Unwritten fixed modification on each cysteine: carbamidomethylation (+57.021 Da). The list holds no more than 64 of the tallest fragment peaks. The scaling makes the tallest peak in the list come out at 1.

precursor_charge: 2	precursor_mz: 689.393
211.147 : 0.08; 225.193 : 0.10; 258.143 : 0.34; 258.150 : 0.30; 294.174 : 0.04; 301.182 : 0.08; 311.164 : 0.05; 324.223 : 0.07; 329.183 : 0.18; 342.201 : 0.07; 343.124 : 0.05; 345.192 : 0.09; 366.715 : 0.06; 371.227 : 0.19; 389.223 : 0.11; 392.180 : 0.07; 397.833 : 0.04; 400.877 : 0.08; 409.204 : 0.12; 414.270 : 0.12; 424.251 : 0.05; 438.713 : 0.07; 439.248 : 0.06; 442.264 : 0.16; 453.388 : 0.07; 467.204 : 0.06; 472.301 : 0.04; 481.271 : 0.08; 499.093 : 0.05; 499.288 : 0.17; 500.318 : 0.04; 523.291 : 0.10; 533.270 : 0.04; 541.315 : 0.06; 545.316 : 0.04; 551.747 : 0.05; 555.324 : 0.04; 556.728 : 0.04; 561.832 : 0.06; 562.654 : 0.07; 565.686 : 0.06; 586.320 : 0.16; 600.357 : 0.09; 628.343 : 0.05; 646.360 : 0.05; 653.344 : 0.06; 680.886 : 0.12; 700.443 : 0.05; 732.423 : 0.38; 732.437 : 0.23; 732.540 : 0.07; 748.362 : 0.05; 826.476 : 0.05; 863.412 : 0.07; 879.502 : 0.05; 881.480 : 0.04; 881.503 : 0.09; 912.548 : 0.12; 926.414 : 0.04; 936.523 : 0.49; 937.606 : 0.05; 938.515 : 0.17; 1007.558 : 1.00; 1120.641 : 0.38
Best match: SGLLAGFPLIDFK
Match confidence: firm
Competing matches: none found
Molecular formula: C67H104N14O17
Cleavage: one end was not made by the enzyme
Order not shown by the fragments: S1-L3, P8-I10, D11-K13
Matched peaks: 258.143 -> b3 | 342.201 -> internal LID | 366.715 -> y6²⁺ | 371.227 -> b4 | 392.180 -> y3-NH3 | 409.204 -> y3 | 414.270 -> a5 | 424.251 -> b5-H2O | 442.264 -> b5 | 481.271 -> b6-H2O | 499.288 -> b6 | 586.320 -> internal PLIDF | 628.343 -> b7-H2O | 646.360 -> b7 | 680.886 -> parent-NH3²⁺ | 732.423 -> y6 | 879.502 -> y7 | 936.523 -> y8 | 1007.558 -> y9 | 1120.641 -> y10

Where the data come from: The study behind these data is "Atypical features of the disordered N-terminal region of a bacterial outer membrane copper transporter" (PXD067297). Species of origin: Caulobacter vibrioides NA1000. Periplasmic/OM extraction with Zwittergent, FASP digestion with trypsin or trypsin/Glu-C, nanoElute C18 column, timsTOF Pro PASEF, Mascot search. Conditions of this sample: strain: NA1000; medium: PYE. Protease used: trypsin. Instrument for these spectra: timsTOF Pro.